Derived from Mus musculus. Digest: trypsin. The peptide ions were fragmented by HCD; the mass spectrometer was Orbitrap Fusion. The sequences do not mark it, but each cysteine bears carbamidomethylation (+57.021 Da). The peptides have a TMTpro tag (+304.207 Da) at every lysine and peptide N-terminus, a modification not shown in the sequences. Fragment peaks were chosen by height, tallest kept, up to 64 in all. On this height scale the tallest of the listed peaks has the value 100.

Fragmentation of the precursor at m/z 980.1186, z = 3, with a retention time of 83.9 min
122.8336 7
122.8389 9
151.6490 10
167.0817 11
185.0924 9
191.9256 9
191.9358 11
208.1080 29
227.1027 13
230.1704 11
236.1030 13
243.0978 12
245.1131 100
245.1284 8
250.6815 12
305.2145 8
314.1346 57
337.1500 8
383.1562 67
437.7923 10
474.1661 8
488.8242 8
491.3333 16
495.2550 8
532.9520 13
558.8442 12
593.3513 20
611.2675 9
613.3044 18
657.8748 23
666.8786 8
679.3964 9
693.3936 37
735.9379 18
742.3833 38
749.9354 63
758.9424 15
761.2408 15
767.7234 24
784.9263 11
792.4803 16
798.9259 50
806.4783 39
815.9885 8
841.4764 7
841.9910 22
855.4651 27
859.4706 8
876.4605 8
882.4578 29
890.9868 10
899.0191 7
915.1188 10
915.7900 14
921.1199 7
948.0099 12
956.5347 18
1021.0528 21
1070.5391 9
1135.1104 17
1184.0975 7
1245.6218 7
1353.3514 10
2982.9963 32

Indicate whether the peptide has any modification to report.
Reportable modification: yes; phosphorylation on S5 and phosphorylation on S17.

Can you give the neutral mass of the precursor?
(m/z − 1.00728) × 3 = 2937.334 Da.

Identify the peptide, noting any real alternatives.
1) HKQNS(ph)EALIANDELDCS(ph)PE (confidence 0.99)

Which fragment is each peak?
ion	m/z
y2	245.1131
b2^2	437.7923
b4^2	558.8442
b7^2	742.3833
b8^2	798.9259
b9^2	855.4651
b10^2	890.9868
b11^2	948.0099
b15^2	1184.0975
y2-18	227.1027
y3-98	314.1346
y4-98	474.1661
b5-98^2	593.3513
b6-98^2	657.8748
b7-98^2	693.3936
b8-98^2	749.9354
b9-98^2	806.4783
b10-98^2	841.9910
b11-98^2	899.0191
b12-98^2	956.5347
b13-98^2	1021.0528
b15-98^2	1135.1104
tag ion	305.2145